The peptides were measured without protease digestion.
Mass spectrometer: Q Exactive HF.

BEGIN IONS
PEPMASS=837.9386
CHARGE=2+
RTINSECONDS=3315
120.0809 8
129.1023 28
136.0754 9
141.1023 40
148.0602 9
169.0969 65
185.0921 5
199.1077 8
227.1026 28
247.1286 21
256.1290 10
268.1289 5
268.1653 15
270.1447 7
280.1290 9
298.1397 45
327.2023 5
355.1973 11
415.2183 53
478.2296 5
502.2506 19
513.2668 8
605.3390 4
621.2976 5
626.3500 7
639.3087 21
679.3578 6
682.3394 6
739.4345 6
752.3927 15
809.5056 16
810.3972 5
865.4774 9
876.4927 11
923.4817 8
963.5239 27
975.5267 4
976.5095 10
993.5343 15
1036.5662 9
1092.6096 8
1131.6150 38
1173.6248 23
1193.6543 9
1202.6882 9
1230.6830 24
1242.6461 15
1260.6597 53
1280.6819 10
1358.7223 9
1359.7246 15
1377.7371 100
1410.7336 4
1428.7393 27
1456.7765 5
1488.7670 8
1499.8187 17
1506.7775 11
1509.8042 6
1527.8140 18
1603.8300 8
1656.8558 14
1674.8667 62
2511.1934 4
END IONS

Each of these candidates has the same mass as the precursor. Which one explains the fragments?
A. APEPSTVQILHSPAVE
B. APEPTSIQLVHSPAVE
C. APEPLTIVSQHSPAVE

A fits best.

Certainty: 0.99
Labelled peaks:
- 148.0602: y1
- 247.1286: y2
- 415.2183: y4
- 502.2506: y5
- 639.3087: y6
- 752.3927: y7
- 865.4774: y8
- 993.5343: y9
- 1092.6096: y10
- 1193.6543: y11
- 1280.6819: y12
- 1377.7371: y13
- 1506.7775: y14
- 1603.8300: y15
- 169.0969: b2
- 298.1397: b3
- 682.3394: b7
- 810.3972: b8
- 923.4817: b9
- 1036.5662: b10
- 1173.6248: b11
- 1260.6597: b12
- 679.3578: b13^2
- 1428.7393: b14
- 1527.8140: b15
- 621.2976: y6-H2O
- 975.5267: y9-H2O
- 976.5095: y9-NH3
- 1359.7246: y13-H2O
- 1488.7670: y14-H2O
- 280.1290: b3-H2O
- 1242.6461: b12-H2O
- 1410.7336: b14-H2O
- 1509.8042: b15-H2O
- 141.1023: a2
- 270.1447: a3
- 1499.8187: a15
- 1674.8667: precursor
- 185.0921: internal PS
- 199.1077: internal PE-CO
- 227.1026: internal PE
- 256.1290: internal SPA
- 268.1653: internal PAV
- 355.1973: internal SPAV
- 513.2668: internal PSTVQ
- 626.3500: internal PSTVQI